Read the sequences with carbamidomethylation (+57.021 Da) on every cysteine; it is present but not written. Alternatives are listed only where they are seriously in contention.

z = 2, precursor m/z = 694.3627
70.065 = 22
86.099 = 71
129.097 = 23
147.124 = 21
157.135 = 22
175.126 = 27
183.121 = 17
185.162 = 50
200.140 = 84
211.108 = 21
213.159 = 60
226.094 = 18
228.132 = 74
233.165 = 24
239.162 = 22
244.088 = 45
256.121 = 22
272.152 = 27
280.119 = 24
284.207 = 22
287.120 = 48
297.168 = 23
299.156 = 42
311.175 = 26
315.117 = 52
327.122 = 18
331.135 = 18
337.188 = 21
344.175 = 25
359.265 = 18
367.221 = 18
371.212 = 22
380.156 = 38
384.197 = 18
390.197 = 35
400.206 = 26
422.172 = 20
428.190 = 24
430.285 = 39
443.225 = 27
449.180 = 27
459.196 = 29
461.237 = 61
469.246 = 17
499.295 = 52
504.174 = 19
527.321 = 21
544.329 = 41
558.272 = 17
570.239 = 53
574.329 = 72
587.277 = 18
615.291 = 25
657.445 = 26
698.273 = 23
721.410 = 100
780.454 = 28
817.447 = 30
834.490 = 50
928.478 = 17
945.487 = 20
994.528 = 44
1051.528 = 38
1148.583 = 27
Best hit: NLSQQCLNALVK
Match probability: 99%
Modifications: only the fixed ones
Molecular formula: C58H102N18O19S
Matched intensity: 25%
Protein match: transketolase (VNO77_11854, A0AAN9QQT2)
Observed mass: 1386.711 Da
Fragment annotation:
359.265 → y3
430.285 → y4
544.329 → y5
657.445 → y6
817.447 → y7
945.487 → y8
228.132 → b2
443.225 → b4
527.321 → y5-NH3
928.478 → y8-NH3
211.108 → b2-NH3
200.140 → a2
459.196 → int CLNA
86.099 → L/I immonium

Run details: Source species: Canavalia ensiformis. Recorded for this sample: run type: fraction series; material: leaf; extract: water extract, benzamidine-sepharose affinity eluate (serine protease enriched); fraction: gel band 8. The enzyme used for digestion was trypsin. Data were collected on Q-Tof micro.